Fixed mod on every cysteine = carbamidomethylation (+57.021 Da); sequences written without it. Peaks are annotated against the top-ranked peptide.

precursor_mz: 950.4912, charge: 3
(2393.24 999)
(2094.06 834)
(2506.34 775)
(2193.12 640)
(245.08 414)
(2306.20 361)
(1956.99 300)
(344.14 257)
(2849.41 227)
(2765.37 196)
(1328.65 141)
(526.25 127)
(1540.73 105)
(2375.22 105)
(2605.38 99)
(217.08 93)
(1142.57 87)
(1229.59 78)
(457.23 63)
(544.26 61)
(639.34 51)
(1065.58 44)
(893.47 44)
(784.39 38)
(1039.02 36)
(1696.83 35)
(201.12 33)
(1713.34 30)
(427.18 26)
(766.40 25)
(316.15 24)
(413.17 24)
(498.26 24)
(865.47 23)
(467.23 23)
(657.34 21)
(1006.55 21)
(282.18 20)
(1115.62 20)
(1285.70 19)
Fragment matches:
mz,ion
467.23,y3 +YER
784.39,y6 +GLF
1142.57,y9 +PNF
1229.59,y10 +S
1328.65,y11 +V
1540.73,y13 +PD
1696.83,y14 +R
1956.99,y16 +IF
2094.06,y17 +H
2193.12,y18 +V
2306.20,y19 +L
2393.24,y20 +S
2506.34,y21 +L
2605.38,y22 +V
245.08,b2 +DE
344.14,b3 +V
457.23,b4 +L
544.26,b5 +S
657.34,b6 +L
893.47,b8 +VH
1006.55,b9 +I
766.40,y6-H2O
1039.02,y17-NH3²⁺
2375.22,y20-H2O
526.25,b5-H2O
639.34,b6-H2O
217.08,a2
316.15,a3
865.47,a8
201.12,int. LS
Sequence: DEVLSLVHIFRPDVSPNFGLFYER - near certain
Chemical formula: C133H197N33O37; Monoisotopic mass: 2848.4548 Da; Precursor mass error: -1.1 ppm; Bond coverage: 15 of 23; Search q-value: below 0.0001; Protein's organism: Rattus norvegicus

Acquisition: Taxonomy: Rattus norvegicus. The enzyme used for digestion was trypsin. MS/MS acquired on Q Exactive.